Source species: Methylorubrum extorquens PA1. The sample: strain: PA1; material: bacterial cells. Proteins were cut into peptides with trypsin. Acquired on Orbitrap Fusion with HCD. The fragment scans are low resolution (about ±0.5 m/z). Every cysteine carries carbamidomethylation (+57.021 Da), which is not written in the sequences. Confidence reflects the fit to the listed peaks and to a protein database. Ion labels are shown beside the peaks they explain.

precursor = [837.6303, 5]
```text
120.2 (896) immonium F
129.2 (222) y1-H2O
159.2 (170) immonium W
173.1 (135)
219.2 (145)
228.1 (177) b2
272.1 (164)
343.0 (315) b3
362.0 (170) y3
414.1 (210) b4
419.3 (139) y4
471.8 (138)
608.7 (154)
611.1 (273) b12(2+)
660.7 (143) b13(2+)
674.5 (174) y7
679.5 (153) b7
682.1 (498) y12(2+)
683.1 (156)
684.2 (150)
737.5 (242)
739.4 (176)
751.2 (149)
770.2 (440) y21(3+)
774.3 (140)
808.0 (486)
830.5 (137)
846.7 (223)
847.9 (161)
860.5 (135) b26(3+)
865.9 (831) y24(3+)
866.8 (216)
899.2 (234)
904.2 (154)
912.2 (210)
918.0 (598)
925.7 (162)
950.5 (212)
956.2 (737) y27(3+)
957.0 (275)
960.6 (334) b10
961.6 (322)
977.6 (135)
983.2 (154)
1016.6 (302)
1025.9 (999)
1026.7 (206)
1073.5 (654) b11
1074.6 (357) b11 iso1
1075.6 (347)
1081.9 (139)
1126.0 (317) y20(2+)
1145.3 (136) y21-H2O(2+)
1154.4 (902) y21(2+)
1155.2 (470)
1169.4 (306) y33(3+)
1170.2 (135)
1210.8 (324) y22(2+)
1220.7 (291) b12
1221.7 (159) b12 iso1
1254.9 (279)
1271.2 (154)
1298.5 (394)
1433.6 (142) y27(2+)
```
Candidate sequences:
  [Carbamyl]-AIDAAGHPALLFVDGVSSIGSLPFKADEWKVDCAIAGSQK (less likely, 35%)
Precursor neutral mass: 4183.115 Da